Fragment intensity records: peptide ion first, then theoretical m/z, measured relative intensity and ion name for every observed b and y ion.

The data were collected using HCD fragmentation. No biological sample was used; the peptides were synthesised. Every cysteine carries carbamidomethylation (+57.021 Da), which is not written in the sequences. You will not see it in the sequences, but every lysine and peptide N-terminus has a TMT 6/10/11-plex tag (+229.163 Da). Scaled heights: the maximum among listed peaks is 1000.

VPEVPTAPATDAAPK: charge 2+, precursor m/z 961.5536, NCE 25
(329.239,1000) = b1
(376.276,70) = y1
(426.291,10) = b2
(473.328,690) = y2
(535.806,20) = y9^2
(544.366,80) = y3
(555.334,190) = b3
(615.403,340) = y4
(634.856,180) = y11^2
(654.402,640) = b4
(684.390,50) = y12^2
(730.430,40) = y5
(751.455,20) = b5
(797.438,520) = y14^2
(831.477,40) = y6
(852.503,40) = b6
(902.514,20) = y7
(923.540,220) = b7
(999.567,350) = y8
(1070.604,50) = y9
(1171.652,20) = y10
(1268.705,600) = y11
(1307.704,170) = b11
(1367.773,80) = y12
(1378.742,60) = b12
(1449.779,250) = b13
(1593.869,550) = y14

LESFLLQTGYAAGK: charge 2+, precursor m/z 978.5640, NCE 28
(343.254,370) = b1
(376.276,260) = y1
(433.297,730) = y2
(472.297,650) = b2
(504.334,500) = y3
(559.329,320) = b3
(575.371,480) = y4
(706.397,600) = b4
(738.435,240) = y5
(795.456,770) = y6
(819.481,990) = b5
(896.504,880) = y7
(932.565,1000) = b6
(1024.562,870) = y8
(1060.624,720) = b7
(1137.646,650) = y9
(1161.672,370) = b8
(1250.731,310) = y10
(1381.756,220) = b10
(1397.799,110) = y11
(1452.794,230) = b11
(1484.831,250) = y12
(1523.831,170) = b12
(1613.874,180) = y13

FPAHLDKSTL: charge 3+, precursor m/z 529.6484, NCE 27
(132.102,20) = y1
(233.150,20) = y2
(341.697,1000) = b4^2
(377.239,50) = b1
(398.239,290) = b5^2
(453.279,130) = y6^2
(455.753,290) = b6^2
(521.808,150) = y7^2
(545.328,670) = b3
(605.853,60) = y9^2
(634.382,50) = b7^2
(677.440,150) = y4
(682.387,190) = b4
(792.466,430) = y5
(905.551,290) = y6

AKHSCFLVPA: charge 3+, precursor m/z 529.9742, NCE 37
(187.108,940) = y2
(286.176,20) = y3
(329.736,10) = b2^2
(398.266,90) = b3^2
(441.782,100) = b4^2
(521.797,460) = b5^2
(595.331,1000) = b6^2
(651.873,730) = b7^2
(658.465,10) = b2
(701.407,90) = b8^2

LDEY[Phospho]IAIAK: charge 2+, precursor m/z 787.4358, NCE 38
(343.254,510) = b1
(376.276,820) = y1
(447.313,970) = y2
(458.281,1000) = b2
(560.397,380) = y3
(587.324,410) = b3
(631.434,470) = y4
(744.518,200) = y5
(830.353,370) = b4
(943.438,270) = b5
(987.548,100) = y6
(1014.475,450) = b6
(1116.590,90) = y7
(1127.559,260) = b7
(1198.596,140) = b8
(1231.617,140) = y8

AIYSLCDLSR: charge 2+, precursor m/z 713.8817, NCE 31
(175.119,360) = y1
(301.207,460) = b1
(375.235,1000) = y3
(414.291,430) = b2
(577.355,240) = b3
(664.387,240) = b4
(777.471,220) = b5
(850.409,230) = y7
(937.501,70) = b6
(1013.472,370) = y8
(1052.528,900) = b7
(1126.556,370) = y9
(1165.612,70) = b8
(1252.645,220) = b9

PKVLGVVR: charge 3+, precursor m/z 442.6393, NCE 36
(175.119,940) = y1
(274.187,30) = y2
(342.744,200) = b2^2
(373.256,20) = y3
(392.278,270) = b3^2
(430.277,150) = y4
(448.820,210) = b4^2
(477.331,1000) = b5^2
(500.347,50) = y7^2
(526.865,630) = b6^2
(543.361,180) = y5
(576.399,210) = b7^2
(642.430,100) = y6
(953.655,60) = b5
(999.688,20) = y7